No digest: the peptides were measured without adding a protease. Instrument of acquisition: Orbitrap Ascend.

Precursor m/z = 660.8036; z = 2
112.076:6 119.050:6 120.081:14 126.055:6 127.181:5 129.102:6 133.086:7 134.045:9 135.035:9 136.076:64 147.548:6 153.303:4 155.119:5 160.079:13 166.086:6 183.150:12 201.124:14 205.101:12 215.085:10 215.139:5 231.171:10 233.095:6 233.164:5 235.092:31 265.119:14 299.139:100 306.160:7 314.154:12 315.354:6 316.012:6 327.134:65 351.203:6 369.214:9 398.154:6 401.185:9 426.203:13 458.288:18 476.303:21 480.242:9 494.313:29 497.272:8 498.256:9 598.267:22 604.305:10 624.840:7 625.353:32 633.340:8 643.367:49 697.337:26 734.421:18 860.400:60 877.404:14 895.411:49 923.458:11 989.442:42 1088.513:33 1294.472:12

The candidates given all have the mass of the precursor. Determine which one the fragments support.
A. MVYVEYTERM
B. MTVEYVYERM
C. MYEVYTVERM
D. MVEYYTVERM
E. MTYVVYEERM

B; MTVEYVYERM.

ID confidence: near certain
Ions assigned: 136.076 is immonium Y; 860.400 is y6; 989.442 is y7; 1088.513 is y8; 697.337 is y5; 598.267 is y4; 426.203 is YVY internal; 314.154 is b3-H2O; 205.101 is a2; 215.085 is b2-H2O; 306.160 is y2; 233.095 is b2